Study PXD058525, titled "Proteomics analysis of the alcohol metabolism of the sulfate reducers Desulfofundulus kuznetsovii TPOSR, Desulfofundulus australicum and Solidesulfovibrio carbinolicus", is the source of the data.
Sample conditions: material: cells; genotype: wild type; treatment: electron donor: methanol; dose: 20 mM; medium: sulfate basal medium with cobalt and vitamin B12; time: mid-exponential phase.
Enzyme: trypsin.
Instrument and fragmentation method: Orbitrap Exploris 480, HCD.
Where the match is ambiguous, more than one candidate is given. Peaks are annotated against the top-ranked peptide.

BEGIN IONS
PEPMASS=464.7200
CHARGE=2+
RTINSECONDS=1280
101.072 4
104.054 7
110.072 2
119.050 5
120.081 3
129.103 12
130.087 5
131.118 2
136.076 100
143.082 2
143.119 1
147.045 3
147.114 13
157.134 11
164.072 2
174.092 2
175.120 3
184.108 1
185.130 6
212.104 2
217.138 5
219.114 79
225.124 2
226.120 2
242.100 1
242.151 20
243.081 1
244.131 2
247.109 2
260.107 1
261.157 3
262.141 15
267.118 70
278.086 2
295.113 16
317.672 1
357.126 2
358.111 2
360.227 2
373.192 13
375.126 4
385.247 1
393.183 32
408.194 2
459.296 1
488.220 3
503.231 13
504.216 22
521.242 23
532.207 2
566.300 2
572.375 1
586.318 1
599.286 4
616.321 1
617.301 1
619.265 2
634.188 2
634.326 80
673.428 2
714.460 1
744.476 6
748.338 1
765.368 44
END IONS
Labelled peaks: 147.114 = y_1; 262.141 = y_2; 393.183 = y_3; 521.242 = y_4; 634.326 = y_5; 765.368 = y_6; 295.113 = b_2; 408.194 = b_3; 129.103 = y_1-H2O; 130.087 = y_1-NH3; 244.131 = y_2-H2O; 503.231 = y_4-H2O; 504.216 = y_4-NH3; 616.321 = y_5-H2O; 617.301 = y_5-NH3; 748.338 = y_6-NH3; 267.118 = a_2; 242.151 = internal-IQ; 260.107 = internal-QM; 373.192 = internal-MIQ; 488.220 = internal-IQMD; 101.072 = Imm-Q; 104.054 = Imm-M; 136.076 = Imm-Y
What it could be:
- YMIQMDK: confident
Modifications: none | Chemical formula: C40H65N9O12S2 | Theoretical neutral mass: 927.4194 Da | Precursor error: +6.5 ppm | Intensity explained: 74% | Bond coverage: 6 of 6 | Source protein: 4Fe-4S dicluster domain-containing protein (C3Y92_16345, A0A4P6HNS0)